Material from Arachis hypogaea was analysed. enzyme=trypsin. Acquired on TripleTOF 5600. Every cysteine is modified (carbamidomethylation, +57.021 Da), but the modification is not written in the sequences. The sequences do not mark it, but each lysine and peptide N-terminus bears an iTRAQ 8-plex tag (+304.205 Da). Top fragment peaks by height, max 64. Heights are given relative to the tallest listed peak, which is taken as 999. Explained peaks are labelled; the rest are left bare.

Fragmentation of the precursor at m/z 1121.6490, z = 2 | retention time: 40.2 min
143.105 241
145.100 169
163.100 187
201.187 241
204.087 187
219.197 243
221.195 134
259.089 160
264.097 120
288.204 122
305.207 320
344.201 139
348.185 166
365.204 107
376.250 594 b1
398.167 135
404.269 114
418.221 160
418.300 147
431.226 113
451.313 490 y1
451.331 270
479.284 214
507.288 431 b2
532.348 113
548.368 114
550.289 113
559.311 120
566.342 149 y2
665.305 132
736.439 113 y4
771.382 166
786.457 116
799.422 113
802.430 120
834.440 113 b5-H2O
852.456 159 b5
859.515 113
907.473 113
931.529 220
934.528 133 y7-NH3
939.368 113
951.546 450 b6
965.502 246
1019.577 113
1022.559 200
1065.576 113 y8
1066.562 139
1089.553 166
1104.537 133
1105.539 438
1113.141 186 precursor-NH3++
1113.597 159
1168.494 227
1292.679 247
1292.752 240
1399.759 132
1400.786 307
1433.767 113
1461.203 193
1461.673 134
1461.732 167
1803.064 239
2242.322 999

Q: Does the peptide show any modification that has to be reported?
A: Nope.

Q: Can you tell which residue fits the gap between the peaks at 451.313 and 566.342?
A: The gap amounts to 115.029; the matching residue is aspartate (D) at residue mass 115.027.

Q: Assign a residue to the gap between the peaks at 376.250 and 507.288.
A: The gap equals 131.038 and corresponds to methionine (M), which has a residue mass of 131.040.

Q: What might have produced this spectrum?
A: AMPTFVLLNGGTAVDK (almost certain, 99%)